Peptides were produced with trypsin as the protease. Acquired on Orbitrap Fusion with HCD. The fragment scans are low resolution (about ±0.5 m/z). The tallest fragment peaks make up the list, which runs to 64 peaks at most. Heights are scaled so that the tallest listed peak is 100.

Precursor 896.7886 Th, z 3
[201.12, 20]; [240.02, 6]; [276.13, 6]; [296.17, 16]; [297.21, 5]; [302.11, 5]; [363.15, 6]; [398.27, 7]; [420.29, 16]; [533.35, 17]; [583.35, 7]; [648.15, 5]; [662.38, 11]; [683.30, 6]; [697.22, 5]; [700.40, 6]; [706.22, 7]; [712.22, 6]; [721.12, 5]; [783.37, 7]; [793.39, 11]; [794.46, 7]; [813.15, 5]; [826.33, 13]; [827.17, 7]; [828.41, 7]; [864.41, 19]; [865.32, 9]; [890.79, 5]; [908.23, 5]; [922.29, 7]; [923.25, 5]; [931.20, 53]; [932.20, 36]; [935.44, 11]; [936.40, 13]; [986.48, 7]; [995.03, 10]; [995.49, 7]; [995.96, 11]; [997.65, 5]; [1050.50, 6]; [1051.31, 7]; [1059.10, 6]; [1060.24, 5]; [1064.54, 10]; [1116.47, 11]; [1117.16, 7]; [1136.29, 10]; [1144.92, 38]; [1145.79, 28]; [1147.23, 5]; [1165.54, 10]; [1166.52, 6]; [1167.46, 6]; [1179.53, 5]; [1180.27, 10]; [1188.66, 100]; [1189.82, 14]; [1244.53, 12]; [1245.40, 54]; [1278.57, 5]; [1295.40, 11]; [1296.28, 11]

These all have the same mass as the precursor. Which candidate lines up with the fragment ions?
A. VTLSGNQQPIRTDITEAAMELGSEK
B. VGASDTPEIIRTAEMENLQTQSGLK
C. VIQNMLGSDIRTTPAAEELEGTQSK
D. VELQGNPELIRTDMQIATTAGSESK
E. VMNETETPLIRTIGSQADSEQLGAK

A: VTLSGNQQPIRTDITEAAMELGSEK.

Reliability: 0.99
Fragment assignments: 201.12 b2; 276.13 y2; 296.17 b3-H2O; 363.15 y3; 420.29 y4; 533.35 y5; 662.38 y6; 683.30 b7-NH3; 700.40 b7; 793.39 y7; 794.46 y7 M+1; 813.15 b15 2+; 826.33 y15 2+; 864.41 y8; 865.32 y8 M+1; 931.20 y17 2+; 935.44 y9; 995.03 y18 2+; 1059.10 y19 2+; 1064.54 y10; 1116.47 y20 2+; 1144.92 y21 2+; 1165.54 y11; 1166.52 y11 M+1; 1244.53 y23 2+; 1278.57 y12; 1295.40 y24 2+